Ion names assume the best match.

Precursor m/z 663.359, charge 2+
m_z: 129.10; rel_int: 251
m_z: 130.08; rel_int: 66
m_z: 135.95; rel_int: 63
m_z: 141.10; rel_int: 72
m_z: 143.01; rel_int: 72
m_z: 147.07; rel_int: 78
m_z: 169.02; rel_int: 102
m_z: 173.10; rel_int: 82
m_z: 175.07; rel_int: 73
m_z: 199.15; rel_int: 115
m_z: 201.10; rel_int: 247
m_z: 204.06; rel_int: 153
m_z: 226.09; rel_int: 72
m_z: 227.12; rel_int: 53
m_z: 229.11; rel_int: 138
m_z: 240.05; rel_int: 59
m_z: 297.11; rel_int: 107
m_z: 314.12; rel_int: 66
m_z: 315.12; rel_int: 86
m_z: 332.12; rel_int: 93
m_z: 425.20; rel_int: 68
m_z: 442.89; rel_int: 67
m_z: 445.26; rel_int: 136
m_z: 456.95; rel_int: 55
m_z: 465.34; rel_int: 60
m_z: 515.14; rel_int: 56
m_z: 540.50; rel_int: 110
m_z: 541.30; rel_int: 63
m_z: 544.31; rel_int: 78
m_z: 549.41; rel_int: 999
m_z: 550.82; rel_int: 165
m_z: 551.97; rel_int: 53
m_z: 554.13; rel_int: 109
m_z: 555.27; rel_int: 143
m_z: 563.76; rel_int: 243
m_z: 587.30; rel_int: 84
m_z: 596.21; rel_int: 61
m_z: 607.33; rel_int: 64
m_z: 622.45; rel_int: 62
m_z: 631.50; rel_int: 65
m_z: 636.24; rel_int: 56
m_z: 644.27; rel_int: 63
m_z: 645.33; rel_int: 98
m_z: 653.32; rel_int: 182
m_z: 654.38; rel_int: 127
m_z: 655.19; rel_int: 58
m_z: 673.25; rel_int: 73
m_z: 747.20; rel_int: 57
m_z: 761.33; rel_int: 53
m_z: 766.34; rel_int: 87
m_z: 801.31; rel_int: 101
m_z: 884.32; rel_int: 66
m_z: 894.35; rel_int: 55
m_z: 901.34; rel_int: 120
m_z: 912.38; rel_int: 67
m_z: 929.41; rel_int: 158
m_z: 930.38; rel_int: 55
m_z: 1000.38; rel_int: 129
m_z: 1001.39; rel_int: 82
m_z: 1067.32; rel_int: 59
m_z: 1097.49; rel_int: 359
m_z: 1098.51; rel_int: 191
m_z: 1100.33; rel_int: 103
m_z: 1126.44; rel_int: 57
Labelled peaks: none
Assignment: unidentified
Precursor neutral mass: 1324.703 Da

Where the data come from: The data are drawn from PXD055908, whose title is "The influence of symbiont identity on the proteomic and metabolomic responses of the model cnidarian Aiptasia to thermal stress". Species of origin: Exaiptasia diaphana. Sample conditions: material: host tissue fraction (symbionts removed). The peptides result from digestion with trypsin. Acquisition details: instrument Orbitrap Fusion Lumos, fragmentation HCD. Fragment tolerance: 0.5 m/z.